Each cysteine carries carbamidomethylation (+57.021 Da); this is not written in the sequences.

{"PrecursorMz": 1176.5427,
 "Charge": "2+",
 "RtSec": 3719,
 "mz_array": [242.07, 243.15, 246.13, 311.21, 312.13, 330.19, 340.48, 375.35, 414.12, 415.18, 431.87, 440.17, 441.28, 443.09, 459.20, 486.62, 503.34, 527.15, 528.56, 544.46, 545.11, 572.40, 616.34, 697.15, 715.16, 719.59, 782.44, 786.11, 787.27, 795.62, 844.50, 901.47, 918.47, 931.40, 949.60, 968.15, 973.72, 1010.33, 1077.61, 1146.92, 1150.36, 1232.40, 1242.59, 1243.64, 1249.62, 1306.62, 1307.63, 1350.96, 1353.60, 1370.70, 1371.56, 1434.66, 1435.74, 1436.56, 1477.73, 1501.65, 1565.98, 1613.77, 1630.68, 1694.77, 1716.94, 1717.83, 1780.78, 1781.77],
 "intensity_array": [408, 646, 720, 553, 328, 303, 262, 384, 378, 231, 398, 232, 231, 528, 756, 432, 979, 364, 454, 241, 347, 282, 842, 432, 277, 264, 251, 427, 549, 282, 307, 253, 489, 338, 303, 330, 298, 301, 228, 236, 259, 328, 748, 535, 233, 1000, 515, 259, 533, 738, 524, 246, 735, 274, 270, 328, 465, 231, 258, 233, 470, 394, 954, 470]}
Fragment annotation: 246.13 = y2 | 375.35 = y3 | 503.34 = y4 | 616.34 = y5 | 844.50 = y7 | 1249.62 = y10 | 1306.62 = y11 | 1434.66 = y12 | 1780.78 = y15 | 243.15 = b2 | 459.20 = b4 | 572.40 = b5 | 787.27 = b7 | 918.47 = b8 | 1232.40 = b11 | 901.47 = b8-17 | 1307.63 = y11 M+1 | 1781.77 = y15 M+1
Shortlist:
1. LETDISQMQGEM(+15.99)EDILQEAR: almost certain, 99%
Molecular formula: C95H158N26O39S2
Calculated mass: 2351.0621 Da
Intensity explained: 37%
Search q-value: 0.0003
Protein: Myosin-2 (MYH2, Q9UKX2)
Location: 1736-1755
Protein's organism: Homo sapiens
Precursor neutral mass: 2351.071 Da
Residues whose order the peaks leave open: L1-E2, T3-D4, S6-Q7, M12-E13, D14-I15, A19-R20

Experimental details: The biological material was derived from Homo sapiens. Sample conditions: material: skeletal muscle biopsy; clinical group: healthy (no neuromuscular disorder); extract: whole tissue protein lysate, tryptic digest. The digest was prepared with trypsin. MS/MS on Orbitrap Fusion Lumos, fragmentation by HCD. Fragments were measured at unit resolution, so match them within 0.5 m/z.